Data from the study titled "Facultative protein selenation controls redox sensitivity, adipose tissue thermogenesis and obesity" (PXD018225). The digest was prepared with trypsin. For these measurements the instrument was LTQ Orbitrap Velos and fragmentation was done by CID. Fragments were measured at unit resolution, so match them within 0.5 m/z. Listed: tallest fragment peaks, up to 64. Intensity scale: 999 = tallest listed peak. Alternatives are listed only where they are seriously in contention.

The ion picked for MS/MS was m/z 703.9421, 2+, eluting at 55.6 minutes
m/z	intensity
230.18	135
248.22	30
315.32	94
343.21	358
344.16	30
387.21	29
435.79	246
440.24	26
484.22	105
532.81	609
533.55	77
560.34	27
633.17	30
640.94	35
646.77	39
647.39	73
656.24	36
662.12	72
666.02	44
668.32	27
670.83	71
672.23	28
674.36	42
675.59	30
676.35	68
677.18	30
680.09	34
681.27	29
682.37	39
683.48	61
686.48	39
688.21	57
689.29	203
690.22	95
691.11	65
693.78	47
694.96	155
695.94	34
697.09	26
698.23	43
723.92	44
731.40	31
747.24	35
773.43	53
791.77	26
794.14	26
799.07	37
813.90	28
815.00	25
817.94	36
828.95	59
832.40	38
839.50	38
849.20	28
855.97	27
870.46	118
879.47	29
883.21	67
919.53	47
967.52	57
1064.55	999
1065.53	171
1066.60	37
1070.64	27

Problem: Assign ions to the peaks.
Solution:
* 676.35 = y6
* 773.43 = y7 +P
* 387.21 = y7^2+
* 870.46 = y8 +P
* 435.79 = y8^2+
* 967.52 = y9 +P
* 484.22 = y9^2+
* 1064.55 = y10 +P
* 532.81 = y10^2+
* 343.21 = b1 +(tmt)-L
* 440.24 = b2 +P
* 731.40 = b5 +PPP
* 315.32 = a1
* 694.96 = precursor-H2O^2+
* 677.18 = y6 iso1
* 1065.53 = y10 iso1

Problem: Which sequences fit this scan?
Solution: (tmt)-LPPPPPPPLPR (confidence 0.98)

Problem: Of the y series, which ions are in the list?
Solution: y6, y7, y8, y9 and y10.

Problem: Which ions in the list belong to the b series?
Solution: b1, b2 and b5.

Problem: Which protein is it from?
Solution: RNA-binding protein 15 (Rbm15, Q0VBL3), residues 314 to 324.